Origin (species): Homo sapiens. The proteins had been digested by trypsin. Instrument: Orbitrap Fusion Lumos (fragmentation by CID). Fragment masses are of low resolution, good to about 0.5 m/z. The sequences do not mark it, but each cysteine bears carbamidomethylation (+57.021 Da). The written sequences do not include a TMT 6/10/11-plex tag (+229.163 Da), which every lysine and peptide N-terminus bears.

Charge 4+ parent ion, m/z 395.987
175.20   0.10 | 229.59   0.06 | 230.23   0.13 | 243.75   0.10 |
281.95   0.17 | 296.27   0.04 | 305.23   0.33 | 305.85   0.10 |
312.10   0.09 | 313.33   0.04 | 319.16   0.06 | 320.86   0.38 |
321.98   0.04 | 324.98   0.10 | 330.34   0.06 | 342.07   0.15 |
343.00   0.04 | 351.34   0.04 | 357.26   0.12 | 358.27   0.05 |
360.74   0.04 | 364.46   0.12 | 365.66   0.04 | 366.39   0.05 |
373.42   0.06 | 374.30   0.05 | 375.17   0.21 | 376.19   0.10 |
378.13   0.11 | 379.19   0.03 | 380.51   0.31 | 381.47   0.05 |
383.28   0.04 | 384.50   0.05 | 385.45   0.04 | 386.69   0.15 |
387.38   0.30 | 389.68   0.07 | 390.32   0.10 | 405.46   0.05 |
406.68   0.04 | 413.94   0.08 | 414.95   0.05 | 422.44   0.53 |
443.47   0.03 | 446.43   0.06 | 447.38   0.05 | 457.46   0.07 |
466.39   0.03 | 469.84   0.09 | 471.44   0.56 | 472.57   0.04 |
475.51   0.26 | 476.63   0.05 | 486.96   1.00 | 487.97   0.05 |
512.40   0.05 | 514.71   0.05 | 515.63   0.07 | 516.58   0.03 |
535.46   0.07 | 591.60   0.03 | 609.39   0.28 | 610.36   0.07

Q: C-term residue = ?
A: Arginine (R).

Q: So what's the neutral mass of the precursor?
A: A neutral mass of 1579.919 Da follows from (m/z − 1.00728) × 4.

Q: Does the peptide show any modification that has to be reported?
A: No modification to report.

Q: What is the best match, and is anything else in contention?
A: QQKEPLSHR (confidence 99%)

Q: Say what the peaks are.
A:
175.20: y1
312.10: y2
512.40: y4
609.39: y5
305.23: y5^2+
422.44: b3^2+
486.96: b4^2+
469.84: b8^3+
610.36: y5 iso1

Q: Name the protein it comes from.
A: Formin-binding protein 1 (FNBP1, Q96RU3), residues 362 to 370.

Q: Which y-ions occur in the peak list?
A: y1, y2, y4 and y5.